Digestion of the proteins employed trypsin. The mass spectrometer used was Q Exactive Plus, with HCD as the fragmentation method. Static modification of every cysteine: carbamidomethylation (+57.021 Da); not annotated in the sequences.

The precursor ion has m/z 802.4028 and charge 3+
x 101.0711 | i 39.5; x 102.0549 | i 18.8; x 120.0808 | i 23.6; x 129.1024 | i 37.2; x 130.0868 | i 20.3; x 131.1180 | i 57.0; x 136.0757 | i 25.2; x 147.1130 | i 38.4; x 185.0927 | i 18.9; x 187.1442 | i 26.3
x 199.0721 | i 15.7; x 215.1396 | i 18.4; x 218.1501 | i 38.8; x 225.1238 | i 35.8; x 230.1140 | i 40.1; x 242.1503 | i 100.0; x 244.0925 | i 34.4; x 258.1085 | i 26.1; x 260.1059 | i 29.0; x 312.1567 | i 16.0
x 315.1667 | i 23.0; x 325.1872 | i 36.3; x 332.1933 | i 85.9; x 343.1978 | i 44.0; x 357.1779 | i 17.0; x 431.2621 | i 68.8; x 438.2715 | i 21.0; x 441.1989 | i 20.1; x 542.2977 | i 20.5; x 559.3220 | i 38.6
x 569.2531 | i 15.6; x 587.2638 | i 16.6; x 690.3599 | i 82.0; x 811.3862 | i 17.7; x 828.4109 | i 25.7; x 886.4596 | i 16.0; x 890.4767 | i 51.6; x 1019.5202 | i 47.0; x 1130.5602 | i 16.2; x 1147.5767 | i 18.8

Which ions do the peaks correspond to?
147.1130 y1 +K
218.1501 y2 +A
332.1933 y3 +N
431.2621 y4 +V
559.3220 y5 +Q
690.3599 y6 +M
890.4767 y8 +SL
1019.5202 y9 +E
1147.5767 y10 +Q
242.1503 b2 +IQ
343.1978 b3 +T
828.4109 b7
129.1024 y1-H2O
130.0868 y1-NH3
315.1667 y3-NH3
542.2977 y5-NH3
1130.5602 y10-NH3
225.1238 b2-NH3
325.1872 b3-H2O
438.2715 b4-H2O
811.3862 b7-NH3
187.1442 int TI-CO
215.1396 int TI
230.1140 int QT
244.0925 int EN
258.1085 int QE
260.1059 int MQ
357.1779 int IEN
101.0711 imm Q
102.0549 imm E

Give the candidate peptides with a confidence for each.
1. IQTIENELDTTQESLMQVNAK, probability 0.99

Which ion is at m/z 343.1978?
Assignment for m/z 343.1978: b3, i.e. the first 3 residues (IQT), charge 1+.